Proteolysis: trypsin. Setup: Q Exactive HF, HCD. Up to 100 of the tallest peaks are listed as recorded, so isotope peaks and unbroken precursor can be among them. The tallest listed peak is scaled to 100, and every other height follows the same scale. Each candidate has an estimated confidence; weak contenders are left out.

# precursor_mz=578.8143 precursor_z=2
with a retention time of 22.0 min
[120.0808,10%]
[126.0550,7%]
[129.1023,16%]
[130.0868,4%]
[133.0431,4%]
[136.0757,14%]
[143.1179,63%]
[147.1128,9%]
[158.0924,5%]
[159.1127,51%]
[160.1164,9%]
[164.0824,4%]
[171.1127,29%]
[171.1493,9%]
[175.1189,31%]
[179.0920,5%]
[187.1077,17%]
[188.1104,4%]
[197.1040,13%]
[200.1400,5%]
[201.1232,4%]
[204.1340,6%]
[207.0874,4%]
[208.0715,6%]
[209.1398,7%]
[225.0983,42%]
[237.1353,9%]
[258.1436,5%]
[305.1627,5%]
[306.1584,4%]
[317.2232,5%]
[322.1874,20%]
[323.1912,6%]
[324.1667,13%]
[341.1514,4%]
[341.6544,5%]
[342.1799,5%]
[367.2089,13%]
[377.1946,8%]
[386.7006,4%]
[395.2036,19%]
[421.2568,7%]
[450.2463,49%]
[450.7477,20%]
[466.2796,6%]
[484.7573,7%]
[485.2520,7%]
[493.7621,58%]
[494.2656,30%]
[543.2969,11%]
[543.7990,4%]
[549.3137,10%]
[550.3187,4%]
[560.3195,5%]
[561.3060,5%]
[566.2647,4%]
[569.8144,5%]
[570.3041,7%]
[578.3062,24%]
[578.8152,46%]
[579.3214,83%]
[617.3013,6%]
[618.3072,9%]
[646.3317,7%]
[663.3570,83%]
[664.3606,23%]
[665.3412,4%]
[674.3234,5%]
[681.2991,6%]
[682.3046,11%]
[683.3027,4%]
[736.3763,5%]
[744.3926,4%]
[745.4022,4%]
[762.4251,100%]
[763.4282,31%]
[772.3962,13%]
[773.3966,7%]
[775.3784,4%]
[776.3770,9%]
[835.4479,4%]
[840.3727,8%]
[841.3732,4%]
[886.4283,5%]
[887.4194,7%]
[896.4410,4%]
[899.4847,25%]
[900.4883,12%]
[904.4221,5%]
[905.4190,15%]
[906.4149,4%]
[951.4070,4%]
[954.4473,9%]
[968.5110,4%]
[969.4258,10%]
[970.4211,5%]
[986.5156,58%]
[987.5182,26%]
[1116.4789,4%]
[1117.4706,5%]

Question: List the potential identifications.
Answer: AVSHVNQVFR 0.99

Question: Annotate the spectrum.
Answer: y6 762.4251; y5 663.3570; a2 143.1179; y8 986.5156; y8 2+ 493.7621; VS-CO internal 159.1127; y7 2+ 450.2463; parent 2+ 578.8152; SH internal 225.0983; y1 175.1189; y6 13C 763.4282; y8 2+ 13C 494.2656; b2 171.1127; y8 13C 987.5182; y7 899.4847; y5 13C 664.3606; y2 322.1874; y7 2+ 13C 450.7477; b4 395.2036; VS internal 187.1077; VSH internal 324.1667; a4 367.2089; SH-CO internal 197.1040; y7 13C 900.4883; y9 2+ 543.2969; y4 549.3137; imm(F) 120.0808; VS-CO internal 13C 160.1164; HV internal 237.1353; b4-H2O 377.1946; HV-CO internal 209.1398; y8-H2O 2+ 484.7573; y3 421.2568; y5-NH3 646.3317; y8-NH3 2+ 485.2520; parent-NH3 2+ 570.3041; y2 13C 323.1912; y1-NH3 158.0924; b7 736.3763; parent-H2O 2+ 569.8144; y2-NH3 305.1627; VNQ internal 342.1799; b3 258.1436; y8-H2O 968.5110; SH-H2O internal 207.0874; VS internal 13C 188.1104; y4 13C 550.3187; y6-NH3 745.4022; b8 835.4479; VSH-H2O internal 306.1584; y9 2+ 13C 543.7990

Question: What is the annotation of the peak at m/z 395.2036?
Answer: m/z 395.2036, ion b4, the first 4 residues (AVSH), charge 1+.

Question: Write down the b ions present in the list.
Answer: b2, b3, b4, b7 and b8.

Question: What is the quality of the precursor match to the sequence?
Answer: The calculated m/z is 578.8147, so the error is -0.7 ppm.